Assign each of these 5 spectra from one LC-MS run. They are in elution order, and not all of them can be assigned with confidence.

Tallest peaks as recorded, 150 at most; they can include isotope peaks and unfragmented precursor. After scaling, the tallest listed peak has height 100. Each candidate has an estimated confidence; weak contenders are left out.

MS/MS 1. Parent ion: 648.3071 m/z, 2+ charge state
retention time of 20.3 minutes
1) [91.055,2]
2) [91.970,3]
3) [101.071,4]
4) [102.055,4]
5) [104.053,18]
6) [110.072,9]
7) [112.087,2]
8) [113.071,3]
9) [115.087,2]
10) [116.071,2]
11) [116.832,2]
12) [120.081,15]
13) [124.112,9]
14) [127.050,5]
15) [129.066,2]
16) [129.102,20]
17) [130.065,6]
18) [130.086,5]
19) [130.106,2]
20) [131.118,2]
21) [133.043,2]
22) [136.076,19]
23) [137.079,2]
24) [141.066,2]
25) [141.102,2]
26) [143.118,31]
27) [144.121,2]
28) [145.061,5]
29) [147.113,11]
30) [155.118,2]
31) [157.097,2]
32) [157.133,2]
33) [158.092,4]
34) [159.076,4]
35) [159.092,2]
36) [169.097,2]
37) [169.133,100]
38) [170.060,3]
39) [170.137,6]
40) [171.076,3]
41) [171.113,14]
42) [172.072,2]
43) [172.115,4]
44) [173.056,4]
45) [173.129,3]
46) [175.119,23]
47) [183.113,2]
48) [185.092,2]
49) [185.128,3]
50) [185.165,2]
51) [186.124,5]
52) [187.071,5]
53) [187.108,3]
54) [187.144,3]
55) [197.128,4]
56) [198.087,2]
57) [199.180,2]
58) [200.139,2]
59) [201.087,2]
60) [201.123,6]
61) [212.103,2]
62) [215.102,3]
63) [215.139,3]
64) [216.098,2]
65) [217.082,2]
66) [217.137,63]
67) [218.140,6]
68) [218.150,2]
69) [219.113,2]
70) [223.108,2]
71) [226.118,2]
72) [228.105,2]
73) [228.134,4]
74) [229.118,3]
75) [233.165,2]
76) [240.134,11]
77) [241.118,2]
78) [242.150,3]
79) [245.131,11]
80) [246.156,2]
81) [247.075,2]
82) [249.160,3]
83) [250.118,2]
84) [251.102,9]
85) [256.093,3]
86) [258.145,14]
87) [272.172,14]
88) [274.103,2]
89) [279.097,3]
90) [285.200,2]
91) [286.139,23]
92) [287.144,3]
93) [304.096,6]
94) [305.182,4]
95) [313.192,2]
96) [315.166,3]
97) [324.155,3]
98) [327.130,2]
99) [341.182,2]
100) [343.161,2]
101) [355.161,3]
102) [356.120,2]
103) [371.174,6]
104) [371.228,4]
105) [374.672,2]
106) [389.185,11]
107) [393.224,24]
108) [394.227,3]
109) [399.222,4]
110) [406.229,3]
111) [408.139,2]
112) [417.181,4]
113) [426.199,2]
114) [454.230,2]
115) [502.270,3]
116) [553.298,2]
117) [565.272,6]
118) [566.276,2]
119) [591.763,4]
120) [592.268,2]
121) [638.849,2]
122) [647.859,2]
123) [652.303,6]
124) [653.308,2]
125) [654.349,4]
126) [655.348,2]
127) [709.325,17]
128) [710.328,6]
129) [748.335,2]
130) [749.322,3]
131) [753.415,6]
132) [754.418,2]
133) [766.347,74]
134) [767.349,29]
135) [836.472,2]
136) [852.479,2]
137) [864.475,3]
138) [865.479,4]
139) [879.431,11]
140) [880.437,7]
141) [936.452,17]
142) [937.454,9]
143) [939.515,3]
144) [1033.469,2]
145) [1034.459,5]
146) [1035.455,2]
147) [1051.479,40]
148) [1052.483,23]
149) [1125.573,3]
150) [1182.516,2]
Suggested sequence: LMN[+0.9840]GIGGSGDFAR
ID confidence: near certain, 99%
Modifications: deamidation on N3; Backbone bonds with an ion: 11 of 12; Precursor neutral mass: 1294.600 Da; Residues the ladder does not order: G9-D10
Fragment assignments: immonium M = 104.053, immonium R-NH3 = 112.087, immonium F = 120.081, GS-H2O internal = 127.050, GI-CO internal = 143.118, GI-CO internal iso1 = 144.121, GS internal = 145.061, y1-NH3 = 158.092, GI internal = 171.113, GI internal iso1 = 172.115, N[+0.9840]G internal = 173.056, y1 = 175.119, a2 = 217.137, a2 iso1 = 218.140, FA internal = 219.113, GIG internal = 228.134, b2 = 245.131, y2 = 246.156, MN[+0.9840] internal = 247.075, N[+0.9840]GI internal = 286.139, N[+0.9840]GI internal iso1 = 287.144, MN[+0.9840]G internal = 304.096, IGGS internal = 315.166, N[+0.9840]GIG internal = 343.161, y8-H2O^2+ = 374.672, a4 = 389.185, y3 = 393.224, y3 iso1 = 394.227, b4 = 417.181, y5 = 565.272, y5 iso1 = 566.276, y12^2+ = 591.763, y12^2+ iso1 = 592.268, y6 = 652.303, y6 iso1 = 653.308, y7 = 709.325, y7 iso1 = 710.328, y8-H2O = 748.335, y8-NH3 = 749.322, y8 = 766.347, y8 iso1 = 767.349, y9 = 879.431, y9 iso1 = 880.437, y10 = 936.452, y10 iso1 = 937.454, y11-H2O = 1033.469, y11-NH3 = 1034.459, y11-NH3 iso1 = 1035.455, y11 = 1051.479, y11 iso1 = 1052.483, y12 = 1182.516

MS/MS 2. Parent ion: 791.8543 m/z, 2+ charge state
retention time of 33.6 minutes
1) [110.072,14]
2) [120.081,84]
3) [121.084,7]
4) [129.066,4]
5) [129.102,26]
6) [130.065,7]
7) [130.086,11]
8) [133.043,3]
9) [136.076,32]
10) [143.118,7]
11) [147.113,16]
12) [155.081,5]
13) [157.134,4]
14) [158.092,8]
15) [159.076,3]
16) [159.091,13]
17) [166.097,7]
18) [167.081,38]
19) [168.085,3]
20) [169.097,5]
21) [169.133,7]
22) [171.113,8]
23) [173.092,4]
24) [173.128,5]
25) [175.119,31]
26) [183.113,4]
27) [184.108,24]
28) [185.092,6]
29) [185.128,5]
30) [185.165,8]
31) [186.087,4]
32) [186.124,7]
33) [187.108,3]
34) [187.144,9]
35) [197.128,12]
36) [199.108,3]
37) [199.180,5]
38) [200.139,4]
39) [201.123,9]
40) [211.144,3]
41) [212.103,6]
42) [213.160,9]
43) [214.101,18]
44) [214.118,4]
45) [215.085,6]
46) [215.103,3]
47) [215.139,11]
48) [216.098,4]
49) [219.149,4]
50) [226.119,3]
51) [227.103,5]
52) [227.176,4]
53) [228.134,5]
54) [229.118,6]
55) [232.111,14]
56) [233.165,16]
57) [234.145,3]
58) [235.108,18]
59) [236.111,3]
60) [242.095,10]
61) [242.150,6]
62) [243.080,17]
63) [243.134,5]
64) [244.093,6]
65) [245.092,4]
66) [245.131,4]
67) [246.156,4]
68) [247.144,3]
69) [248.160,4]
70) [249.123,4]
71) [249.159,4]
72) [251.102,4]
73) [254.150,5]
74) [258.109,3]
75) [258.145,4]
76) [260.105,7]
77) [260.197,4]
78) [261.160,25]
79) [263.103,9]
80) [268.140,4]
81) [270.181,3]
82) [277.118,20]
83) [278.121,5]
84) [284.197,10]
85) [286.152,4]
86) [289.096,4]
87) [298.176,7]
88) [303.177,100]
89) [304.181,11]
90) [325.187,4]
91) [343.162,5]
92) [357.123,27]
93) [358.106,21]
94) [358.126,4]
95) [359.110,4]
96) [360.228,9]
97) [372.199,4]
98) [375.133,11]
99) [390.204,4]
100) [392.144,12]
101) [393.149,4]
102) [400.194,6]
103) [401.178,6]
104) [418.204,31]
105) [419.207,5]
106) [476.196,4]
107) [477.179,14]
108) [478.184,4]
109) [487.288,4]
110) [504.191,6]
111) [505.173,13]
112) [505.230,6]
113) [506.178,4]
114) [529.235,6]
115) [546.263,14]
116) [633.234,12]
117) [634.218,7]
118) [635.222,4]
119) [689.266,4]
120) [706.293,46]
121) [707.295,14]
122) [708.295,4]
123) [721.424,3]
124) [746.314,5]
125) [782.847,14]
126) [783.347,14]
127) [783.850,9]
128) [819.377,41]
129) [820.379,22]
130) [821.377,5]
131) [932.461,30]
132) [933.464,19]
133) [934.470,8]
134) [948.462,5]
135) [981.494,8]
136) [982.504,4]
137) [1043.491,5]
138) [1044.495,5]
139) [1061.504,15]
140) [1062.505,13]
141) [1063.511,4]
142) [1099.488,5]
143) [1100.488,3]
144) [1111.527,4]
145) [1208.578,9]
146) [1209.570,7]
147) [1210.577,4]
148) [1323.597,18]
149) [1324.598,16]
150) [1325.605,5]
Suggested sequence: QMDFELLC[+57.0215]QN[+0.9840]GAR
ID confidence: near certain, 99%
Modifications: carbamidomethylation on C8 and deamidation on N10; Backbone bonds with an ion: 11 of 12; Precursor neutral mass: 1581.694 Da; Residues the ladder does not order: Q1-M2
Fragment assignments: immonium F = 120.081, immonium F iso1 = 121.084, GA internal = 129.066, immonium C(cam) = 133.043, y1-NH3 = 158.092, y1 = 175.119, LL-CO internal = 199.180, EL-CO internal = 215.139, QN[+0.9840]-CO internal = 216.098, LL internal = 227.176, a2 = 232.111, DF-CO internal = 235.108, DF-CO internal iso1 = 236.111, b2-H2O = 242.095, b2-NH3 = 243.080, EL internal = 243.134, QN[+0.9840] internal = 244.093, y2 = 246.156, FE-CO internal = 249.123, b2 = 260.105, DF internal = 263.103, FE internal = 277.118, FE internal iso1 = 278.121, y3-NH3 = 286.152, C[+57.0215]Q internal = 289.096, y3 = 303.177, y3 iso1 = 304.181, b3-H2O = 357.123, b3-NH3 = 358.106, b3-H2O iso1 = 358.126, b3-NH3 iso1 = 359.110, b3 = 375.133, FEL internal = 390.204, DFE internal = 392.144, DFE internal iso1 = 393.149, y4-H2O = 400.194, y4-NH3 = 401.178, y4 = 418.204, y4 iso1 = 419.207, b4-H2O = 504.191, b4-NH3 = 505.173, DFEL internal = 505.230, b4-NH3 iso1 = 506.178, y5-NH3 = 529.235, y5 = 546.263, b5-H2O = 633.234, b5-NH3 = 634.218, b5-NH3 iso1 = 635.222, y6-NH3 = 689.266, y6 = 706.293, y6 iso1 = 707.295, y6 iso2 = 708.295, b6-H2O = 746.314, p-H2O^2+ = 782.847, p-H2O^2+ iso1 = 783.347, p-H2O^2+ iso2 = 783.850, y7 = 819.377, y7 iso1 = 820.379, y7 iso2 = 821.377, y8 = 932.461, y8 iso1 = 933.464, y8 iso2 = 934.470, y9-H2O = 1043.491, y9-H2O iso1 = 1044.495, y9 = 1061.504, y9 iso1 = 1062.505, y9 iso2 = 1063.511, y10 = 1208.578, y11 = 1323.597, y11 iso1 = 1324.598, y11 iso2 = 1325.605

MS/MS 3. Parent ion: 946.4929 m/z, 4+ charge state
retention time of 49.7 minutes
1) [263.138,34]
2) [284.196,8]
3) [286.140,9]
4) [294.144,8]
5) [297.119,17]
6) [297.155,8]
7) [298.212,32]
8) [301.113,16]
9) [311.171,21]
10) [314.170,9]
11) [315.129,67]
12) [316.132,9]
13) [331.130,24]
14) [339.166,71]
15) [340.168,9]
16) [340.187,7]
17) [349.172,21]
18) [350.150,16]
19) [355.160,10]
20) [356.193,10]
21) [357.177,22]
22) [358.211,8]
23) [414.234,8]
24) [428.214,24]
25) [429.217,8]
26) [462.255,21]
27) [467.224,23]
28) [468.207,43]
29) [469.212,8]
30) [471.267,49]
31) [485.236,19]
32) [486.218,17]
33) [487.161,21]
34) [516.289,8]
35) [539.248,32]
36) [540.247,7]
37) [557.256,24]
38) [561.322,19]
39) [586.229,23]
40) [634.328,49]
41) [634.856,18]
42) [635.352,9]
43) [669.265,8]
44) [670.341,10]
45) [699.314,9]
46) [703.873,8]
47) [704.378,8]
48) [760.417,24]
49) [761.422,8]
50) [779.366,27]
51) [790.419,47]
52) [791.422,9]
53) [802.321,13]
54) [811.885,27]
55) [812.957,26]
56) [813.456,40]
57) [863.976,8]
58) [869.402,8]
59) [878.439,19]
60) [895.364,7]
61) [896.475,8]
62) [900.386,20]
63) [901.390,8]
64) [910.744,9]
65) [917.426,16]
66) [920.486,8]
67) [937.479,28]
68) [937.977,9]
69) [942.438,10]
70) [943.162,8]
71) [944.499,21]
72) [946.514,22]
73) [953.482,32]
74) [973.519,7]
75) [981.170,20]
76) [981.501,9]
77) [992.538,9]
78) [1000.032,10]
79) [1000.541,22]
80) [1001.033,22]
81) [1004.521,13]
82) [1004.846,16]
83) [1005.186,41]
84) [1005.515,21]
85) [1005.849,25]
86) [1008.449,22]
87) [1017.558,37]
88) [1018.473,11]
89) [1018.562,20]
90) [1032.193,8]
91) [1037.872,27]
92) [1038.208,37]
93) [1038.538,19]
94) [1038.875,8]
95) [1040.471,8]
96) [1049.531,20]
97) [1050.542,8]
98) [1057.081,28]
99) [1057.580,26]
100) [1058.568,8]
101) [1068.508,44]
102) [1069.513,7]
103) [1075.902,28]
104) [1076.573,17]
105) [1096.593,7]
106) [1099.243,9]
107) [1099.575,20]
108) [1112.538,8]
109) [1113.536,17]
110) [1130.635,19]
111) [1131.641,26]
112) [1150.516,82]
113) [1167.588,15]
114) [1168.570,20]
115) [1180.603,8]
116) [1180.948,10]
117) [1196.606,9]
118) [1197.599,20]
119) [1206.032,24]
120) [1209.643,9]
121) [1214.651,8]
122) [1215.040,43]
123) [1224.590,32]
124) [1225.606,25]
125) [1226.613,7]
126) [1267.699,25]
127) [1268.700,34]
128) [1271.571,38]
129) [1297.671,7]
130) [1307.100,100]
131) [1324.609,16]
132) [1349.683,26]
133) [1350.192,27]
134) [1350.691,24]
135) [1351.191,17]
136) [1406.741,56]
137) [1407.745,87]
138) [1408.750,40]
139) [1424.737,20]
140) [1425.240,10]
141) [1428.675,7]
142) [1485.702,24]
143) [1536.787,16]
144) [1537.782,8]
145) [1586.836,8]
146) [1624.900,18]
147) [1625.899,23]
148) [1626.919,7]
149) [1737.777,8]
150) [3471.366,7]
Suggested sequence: EINEALVADKPNC[+57.0215]DVIIC[+57.0215]TPFIHLASVAQVLDSK as its M+3 isotope
ID confidence: toss-up, 40%
Runners-up: EINEALVAEKPNC[+57.0215]DVVIC[+57.0215]TPFIHLASVAQVLDSK as its M+3 isotope [long shot, 25%]; EINEALVADKPN[+0.9840]C[+57.0215]DVIIC[+57.0215]TPFIHLASVAQVLDSK as its M+2 isotope [long shot, 20%]
Precursor neutral mass: 3781.942 Da (M+3 peak)
Fragment assignments, taking the likeliest candidate: ALV internal = 284.196, VAD internal = 286.140, NEA-H2O internal = 297.119, EAL internal = 314.170, NEA internal = 315.129, NEA internal iso1 = 316.132, b3-H2O = 339.166, b3-H2O iso1 = 340.168, y3 = 349.172, b3 = 357.177, PFI internal = 358.211, VADK internal = 414.234, INEA internal = 428.214, INEA internal iso1 = 429.217, y4 = 462.255, b4-H2O = 468.207, b4-H2O iso1 = 469.212, b4 = 486.218, PNC[+57.0215]D internal = 487.161, b5-H2O = 539.248, b5-H2O iso1 = 540.247, b5 = 557.256, y5 = 561.322, PNC[+57.0215]DV internal = 586.229, b6 = 670.341, PNC[+57.0215]DVI internal = 699.314, y7 = 760.417, y7 iso1 = 761.422, y15^2+ = 812.957, y15^2+ iso1 = 813.456, y18^2+ = 1000.032, y10-NH3 = 1000.541, y27^3+ = 1004.521, y10 = 1017.558, y10 iso1 = 1018.562, y11 = 1130.635, y11 iso1 = 1131.641, y12 = 1267.699, y12 iso1 = 1268.700, y15 = 1624.900, y15 iso1 = 1625.899

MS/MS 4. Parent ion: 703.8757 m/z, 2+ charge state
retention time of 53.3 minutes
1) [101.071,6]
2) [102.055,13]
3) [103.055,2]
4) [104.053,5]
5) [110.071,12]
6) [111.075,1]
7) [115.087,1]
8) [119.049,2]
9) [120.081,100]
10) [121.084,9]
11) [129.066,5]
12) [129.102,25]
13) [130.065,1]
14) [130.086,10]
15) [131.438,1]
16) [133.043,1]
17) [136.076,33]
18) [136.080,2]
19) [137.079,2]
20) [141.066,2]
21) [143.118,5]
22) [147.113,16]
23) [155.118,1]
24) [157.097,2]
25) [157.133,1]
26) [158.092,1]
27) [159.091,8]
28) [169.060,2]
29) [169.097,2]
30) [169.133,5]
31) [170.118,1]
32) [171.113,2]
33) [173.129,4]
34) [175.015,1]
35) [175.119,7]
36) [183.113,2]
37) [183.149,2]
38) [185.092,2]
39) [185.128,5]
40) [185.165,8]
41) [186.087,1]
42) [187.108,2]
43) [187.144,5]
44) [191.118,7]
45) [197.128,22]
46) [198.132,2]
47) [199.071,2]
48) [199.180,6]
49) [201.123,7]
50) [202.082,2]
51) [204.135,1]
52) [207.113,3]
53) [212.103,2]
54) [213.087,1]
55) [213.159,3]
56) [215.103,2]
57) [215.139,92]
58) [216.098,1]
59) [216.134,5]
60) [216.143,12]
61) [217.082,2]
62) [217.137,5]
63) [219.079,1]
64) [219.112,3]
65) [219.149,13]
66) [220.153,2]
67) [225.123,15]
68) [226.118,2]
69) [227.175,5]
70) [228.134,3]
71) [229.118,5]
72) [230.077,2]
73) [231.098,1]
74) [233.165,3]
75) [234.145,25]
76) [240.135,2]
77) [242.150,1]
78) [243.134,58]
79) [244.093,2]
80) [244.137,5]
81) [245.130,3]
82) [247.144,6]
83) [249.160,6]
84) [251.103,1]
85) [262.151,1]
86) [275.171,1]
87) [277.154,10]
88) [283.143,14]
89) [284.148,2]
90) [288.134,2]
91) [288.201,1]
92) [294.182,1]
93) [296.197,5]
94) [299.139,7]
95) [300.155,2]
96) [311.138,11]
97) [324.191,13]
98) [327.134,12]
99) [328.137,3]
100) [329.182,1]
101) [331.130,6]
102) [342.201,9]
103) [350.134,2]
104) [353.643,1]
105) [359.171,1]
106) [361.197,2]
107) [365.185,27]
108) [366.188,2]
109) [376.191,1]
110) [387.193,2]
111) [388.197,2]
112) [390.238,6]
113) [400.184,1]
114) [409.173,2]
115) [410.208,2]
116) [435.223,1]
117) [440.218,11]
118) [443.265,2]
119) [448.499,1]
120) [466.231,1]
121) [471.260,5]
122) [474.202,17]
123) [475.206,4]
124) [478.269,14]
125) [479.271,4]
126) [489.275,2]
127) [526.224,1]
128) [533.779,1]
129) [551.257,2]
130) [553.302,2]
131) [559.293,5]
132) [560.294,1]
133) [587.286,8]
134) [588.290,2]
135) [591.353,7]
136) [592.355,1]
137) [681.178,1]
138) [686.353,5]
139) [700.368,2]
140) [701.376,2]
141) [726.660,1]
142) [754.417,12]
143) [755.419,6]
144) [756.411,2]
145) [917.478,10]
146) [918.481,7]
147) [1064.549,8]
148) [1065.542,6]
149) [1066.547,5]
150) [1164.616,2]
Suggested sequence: ELVFYYLIMSK as its M+1 isotope
ID confidence: near certain, 99%
Modifications: none; Backbone bonds with an ion: 9 of 10; Precursor neutral mass: 1405.737 Da (M+1 peak); Residues the ladder does not order: E1-L2
Fragment assignments: a1 = 102.055, immonium M = 104.053, immonium F = 120.081, immonium F iso1 = 121.084, y1-H2O = 129.102, y1-NH3 = 130.086, immonium Y = 136.076, immonium Y iso1 = 137.079, y1 = 147.113, LV-CO internal = 185.165, LI-CO internal = 199.180, LV internal = 213.159, a2 = 215.139, y2-H2O = 216.134, a2 iso1 = 216.143, IM-CO internal = 217.137, MS internal = 219.079, VF-CO internal = 219.149, VF-CO internal iso1 = 220.153, b2-H2O = 225.123, LI internal = 227.175, y2 = 234.145, b2 = 243.134, b2 iso1 = 244.137, IM internal = 245.130, VF internal = 247.144, YL-CO internal = 249.160, YL internal = 277.154, FY-CO internal = 283.143, FY-CO internal iso1 = 284.148, YY-CO internal = 299.139, FY internal = 311.138, b3-H2O = 324.191, YY internal = 327.134, YY internal iso1 = 328.137, b3 = 342.201, y3 = 365.185, y3 iso1 = 366.188, YLI internal = 390.238, VFY internal = 410.208, YYL internal = 440.218, b4-H2O = 471.260, FYY internal = 474.202, FYY internal iso1 = 475.206, y4 = 478.269, y4 iso1 = 479.271, b4 = 489.275, YYLI internal = 553.302, FYYL internal = 587.286, FYYL internal iso1 = 588.290, y5 = 591.353, y5 iso1 = 592.355, y6 = 754.417, y6 iso1 = 755.419, y7 = 917.478, y7 iso1 = 918.481, y8 = 1064.549

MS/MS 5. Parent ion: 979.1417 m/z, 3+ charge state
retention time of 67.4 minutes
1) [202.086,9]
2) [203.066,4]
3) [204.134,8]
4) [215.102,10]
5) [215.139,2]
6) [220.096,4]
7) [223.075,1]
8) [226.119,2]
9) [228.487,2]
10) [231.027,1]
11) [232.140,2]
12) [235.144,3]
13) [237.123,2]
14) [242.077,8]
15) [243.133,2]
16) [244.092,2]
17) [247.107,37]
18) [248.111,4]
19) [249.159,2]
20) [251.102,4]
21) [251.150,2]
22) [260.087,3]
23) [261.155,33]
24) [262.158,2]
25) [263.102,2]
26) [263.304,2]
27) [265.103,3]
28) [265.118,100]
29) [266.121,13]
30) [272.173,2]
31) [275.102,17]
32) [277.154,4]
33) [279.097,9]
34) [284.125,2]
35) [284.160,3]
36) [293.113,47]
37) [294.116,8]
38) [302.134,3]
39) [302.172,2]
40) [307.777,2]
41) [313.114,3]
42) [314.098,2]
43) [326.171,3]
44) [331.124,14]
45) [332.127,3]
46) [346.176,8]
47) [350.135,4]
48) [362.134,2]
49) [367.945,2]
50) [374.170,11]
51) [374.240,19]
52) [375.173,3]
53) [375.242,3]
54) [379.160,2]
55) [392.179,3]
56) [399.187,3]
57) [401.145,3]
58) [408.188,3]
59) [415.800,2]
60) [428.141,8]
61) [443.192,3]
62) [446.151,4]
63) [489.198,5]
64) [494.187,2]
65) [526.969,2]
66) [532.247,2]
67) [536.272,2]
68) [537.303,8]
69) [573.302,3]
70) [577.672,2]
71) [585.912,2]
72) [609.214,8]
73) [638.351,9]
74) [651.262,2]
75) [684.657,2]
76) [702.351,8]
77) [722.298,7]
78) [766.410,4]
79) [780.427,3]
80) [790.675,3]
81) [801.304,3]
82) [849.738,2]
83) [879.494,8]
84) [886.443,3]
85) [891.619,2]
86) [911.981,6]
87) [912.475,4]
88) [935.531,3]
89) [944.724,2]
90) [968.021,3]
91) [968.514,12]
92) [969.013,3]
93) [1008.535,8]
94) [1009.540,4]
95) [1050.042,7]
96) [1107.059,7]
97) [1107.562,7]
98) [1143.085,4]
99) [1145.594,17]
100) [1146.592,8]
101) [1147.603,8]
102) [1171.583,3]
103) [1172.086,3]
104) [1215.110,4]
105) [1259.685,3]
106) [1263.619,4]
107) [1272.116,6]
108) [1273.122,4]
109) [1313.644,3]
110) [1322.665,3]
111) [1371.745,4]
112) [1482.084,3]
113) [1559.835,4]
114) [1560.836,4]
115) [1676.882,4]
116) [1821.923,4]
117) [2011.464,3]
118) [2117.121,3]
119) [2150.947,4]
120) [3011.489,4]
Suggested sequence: EYVDSGADYLFDSTLLHEIQTYLGGK as its M+1 isotope
ID confidence: near certain, 99%
Modifications: none; Backbone bonds with an ion: 16 of 25; Precursor neutral mass: 2934.403 Da (M+1 peak); Residues the ladder does not order: E1-Y2, D4-G6, D8-Y9, F11-D12, S13-L16, G25-K26
Fragment assignments: DS internal = 203.066, y2 = 204.134, VD internal = 215.102, TL internal = 215.139, DSG-H2O internal = 242.077, EI internal = 243.133, GAD internal = 244.092, YL-CO internal = 249.159, DY-CO internal = 251.102, LH internal = 251.150, DSG internal = 260.087, y3 = 261.155, y3 iso1 = 262.158, FD internal = 263.102, a2 = 265.118, a2 iso1 = 266.121, b2-H2O = 275.102, YL internal = 277.154, DY internal = 279.097, VDS-H2O internal = 284.125, STL-H2O internal = 284.160, b2 = 293.113, b2 iso1 = 294.116, VDS internal = 302.134, STL internal = 302.172, DSGA internal = 331.124, DSGA internal iso1 = 332.127, ADY internal = 350.135, b3-H2O = 374.170, y4 = 374.240, b3-H2O iso1 = 375.173, y4 iso1 = 375.242, b3 = 392.179, b4-H2O = 489.198, y5 = 537.303, y10^2+ = 573.302, y6 = 638.351, b6 = 651.262, b7 = 722.298, y7 = 766.410, y14^2+ = 780.427, y8 = 879.494, y17^2+ = 968.021, y9 = 1008.535, y9 iso1 = 1009.540, y19^2+ = 1107.059, y19^2+ iso1 = 1107.562, y10 = 1145.594, y10 iso1 = 1146.592, y10 iso2 = 1147.603, y23^2+ = 1272.116, y14 = 1559.835, y14 iso1 = 1560.836, y16 = 1821.923

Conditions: Proteolytic enzyme: trypsin. Instrument and fragmentation method: Q Exactive, HCD.